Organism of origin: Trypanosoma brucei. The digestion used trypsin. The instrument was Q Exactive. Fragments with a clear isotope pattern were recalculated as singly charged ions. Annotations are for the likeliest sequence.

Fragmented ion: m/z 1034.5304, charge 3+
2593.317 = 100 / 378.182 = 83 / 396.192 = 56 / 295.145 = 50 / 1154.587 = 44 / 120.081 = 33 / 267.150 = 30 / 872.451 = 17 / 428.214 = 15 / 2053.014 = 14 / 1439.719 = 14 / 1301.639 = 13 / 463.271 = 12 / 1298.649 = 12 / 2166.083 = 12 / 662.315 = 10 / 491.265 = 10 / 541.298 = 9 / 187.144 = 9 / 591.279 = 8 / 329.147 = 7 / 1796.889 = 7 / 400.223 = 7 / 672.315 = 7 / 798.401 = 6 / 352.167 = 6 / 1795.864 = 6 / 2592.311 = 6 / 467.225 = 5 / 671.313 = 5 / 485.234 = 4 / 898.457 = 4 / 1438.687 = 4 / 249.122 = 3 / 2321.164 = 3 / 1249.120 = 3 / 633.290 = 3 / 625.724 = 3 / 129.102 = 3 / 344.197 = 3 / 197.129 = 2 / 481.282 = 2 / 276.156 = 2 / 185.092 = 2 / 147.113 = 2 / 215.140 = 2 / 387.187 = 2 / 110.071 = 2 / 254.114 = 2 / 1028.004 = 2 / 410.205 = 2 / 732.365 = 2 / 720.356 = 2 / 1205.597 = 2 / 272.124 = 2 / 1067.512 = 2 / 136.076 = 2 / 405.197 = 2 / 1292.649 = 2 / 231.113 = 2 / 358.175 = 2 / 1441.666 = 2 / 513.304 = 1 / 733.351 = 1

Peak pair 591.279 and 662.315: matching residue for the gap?
The gap is 71.036, which matches alanine (A), residue mass 71.037.

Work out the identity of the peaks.
y1 +K at 147.11, y2 +E at 276.16, y3 +E at 405.20, y4 +W at 591.28, y5 +A at 662.32, y7 +PI at 872.45, y10 +PGQ at 1154.59, y11 +F at 1301.64, y15 2+ at 898.46, y18 +GEA at 2053.01, y19 +I at 2166.08, y24 at 2593.32, b2 +FF at 295.15, b3 +T at 396.19, y1-H2O at 129.10, y3-H2O at 387.19, y7-NH3 2+ at 428.21, b3-H2O at 378.18, b4-H2O at 491.27, a2 at 267.15, internal-PS at 185.09, internal-TI-CO at 187.14, internal-TI-H2O at 197.13, internal-TI at 215.14, internal-FT-H2O at 231.11, internal-FT at 249.12, internal-PSS-H2O at 254.11, internal-PSS at 272.12, internal-PSSG at 329.15, internal-PSSGVI at 541.30, immonium H at 110.07, immonium F at 120.08

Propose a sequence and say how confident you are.
FFTIPSSGVIGEAPFIHFPGQPIAWEEK - 99%

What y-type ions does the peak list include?
y1, y2, y3, y4, y5, y7, y10, y11, y15, y18, y19 and y24.

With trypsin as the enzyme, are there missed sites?
Count: 0.

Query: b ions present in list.
b2 and b3.